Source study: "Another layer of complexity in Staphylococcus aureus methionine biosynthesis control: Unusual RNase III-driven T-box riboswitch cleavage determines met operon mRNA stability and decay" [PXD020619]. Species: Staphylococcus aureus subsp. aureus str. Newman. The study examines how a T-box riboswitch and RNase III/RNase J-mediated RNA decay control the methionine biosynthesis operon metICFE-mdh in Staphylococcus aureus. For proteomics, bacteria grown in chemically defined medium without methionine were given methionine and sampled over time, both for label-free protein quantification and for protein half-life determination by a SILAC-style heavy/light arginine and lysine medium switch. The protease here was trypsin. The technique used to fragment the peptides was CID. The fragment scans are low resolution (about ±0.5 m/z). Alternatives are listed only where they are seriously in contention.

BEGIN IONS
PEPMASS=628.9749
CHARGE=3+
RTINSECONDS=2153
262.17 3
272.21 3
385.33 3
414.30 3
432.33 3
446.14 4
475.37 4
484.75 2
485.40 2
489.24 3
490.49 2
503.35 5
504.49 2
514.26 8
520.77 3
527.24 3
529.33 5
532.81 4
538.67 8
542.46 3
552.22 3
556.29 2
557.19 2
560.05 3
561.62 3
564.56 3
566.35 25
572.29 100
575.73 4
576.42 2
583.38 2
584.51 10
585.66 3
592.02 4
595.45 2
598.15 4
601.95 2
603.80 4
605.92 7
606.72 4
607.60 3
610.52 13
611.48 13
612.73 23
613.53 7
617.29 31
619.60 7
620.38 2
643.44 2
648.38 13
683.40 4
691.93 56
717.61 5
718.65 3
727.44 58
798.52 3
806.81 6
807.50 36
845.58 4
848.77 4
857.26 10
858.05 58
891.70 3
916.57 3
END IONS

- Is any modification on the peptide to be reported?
  Yes. What should be reported: carbamidomethylation on C4 and a heavy SILAC label on K19.

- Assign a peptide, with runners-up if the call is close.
  GITC(cam)ASAGNHAQGVAYTAK(+8) (secure, 99%)

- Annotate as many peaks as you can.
  272.21 (b3); 432.33 (b4); 503.35 (b5); 538.67 (y16+++); 566.35 (y17-H2O+++); 572.29 (y17+++ or b6-H2O); 584.51 (y11++); 612.73 (y12++); 648.38 (y13++); 691.93 (y14++); 727.44 (y15++); 807.50 (y16++); 845.58 (y8); 858.05 (y17++); 916.57 (y9)

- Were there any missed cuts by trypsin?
  It has none.

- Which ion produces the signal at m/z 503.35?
  The peak at m/z 503.35 is the ion b5, which here means the first 5 residues (GITCA), charge 1+.

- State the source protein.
  L-threonine dehydratase biosynthetic IlvA (ilvA, Q99SJ1), residues 75 to 93.

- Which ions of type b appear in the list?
  b3, b4 and b5.